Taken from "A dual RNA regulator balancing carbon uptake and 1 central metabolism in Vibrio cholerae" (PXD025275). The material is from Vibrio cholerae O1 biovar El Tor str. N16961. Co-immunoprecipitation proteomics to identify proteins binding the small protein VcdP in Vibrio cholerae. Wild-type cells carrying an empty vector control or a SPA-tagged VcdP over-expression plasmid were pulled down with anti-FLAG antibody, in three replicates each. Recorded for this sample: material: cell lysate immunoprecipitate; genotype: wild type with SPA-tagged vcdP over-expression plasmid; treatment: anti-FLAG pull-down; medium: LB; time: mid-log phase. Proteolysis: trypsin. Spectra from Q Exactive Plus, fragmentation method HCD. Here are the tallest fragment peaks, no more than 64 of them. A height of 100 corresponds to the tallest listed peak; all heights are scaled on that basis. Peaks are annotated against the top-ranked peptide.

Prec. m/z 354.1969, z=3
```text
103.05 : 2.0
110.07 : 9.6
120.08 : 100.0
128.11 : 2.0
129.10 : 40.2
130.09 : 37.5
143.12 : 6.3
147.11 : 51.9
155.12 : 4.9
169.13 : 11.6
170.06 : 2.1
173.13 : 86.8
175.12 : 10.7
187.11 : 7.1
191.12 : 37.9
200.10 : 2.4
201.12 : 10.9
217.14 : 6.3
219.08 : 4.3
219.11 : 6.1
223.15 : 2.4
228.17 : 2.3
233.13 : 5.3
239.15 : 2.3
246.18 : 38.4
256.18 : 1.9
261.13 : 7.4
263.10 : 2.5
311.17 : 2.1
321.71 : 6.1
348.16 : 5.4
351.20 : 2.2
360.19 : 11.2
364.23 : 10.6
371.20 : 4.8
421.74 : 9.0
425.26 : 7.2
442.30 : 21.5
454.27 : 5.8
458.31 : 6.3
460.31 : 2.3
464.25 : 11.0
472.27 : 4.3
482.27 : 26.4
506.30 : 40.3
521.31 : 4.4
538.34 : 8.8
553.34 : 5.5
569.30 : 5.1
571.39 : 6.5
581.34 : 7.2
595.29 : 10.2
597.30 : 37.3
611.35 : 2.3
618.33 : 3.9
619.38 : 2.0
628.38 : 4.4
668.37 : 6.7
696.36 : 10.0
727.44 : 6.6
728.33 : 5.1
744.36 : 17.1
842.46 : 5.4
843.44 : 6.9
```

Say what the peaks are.
y1 +K at 147.11 | y2 +V at 246.18 | y4 +PE at 472.27 | y5 +R at 628.38 | y6 +V at 727.44 | y6²⁺ at 364.23 | y7 +D at 842.46 | y7²⁺ at 421.74 | b2 +AF at 219.11 | y1-H2O at 129.10 | y1-NH3 at 130.09 | y2-H2O at 228.17 | y5-NH3 at 611.35 | a2 at 191.12 | internal-DVR at 371.20 | internal-VRPE at 482.27 | F immonium at 120.08

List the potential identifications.
- AFDVRPEVK: confident

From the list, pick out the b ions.
b2.

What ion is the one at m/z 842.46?
Peak m/z 842.46 -> y7: the last 7 residues (DVRPEVK), charge 1+.

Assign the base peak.
Ion: F immonium. m/z: 120.08. Corresponds to the immonium ion of phenylalanine.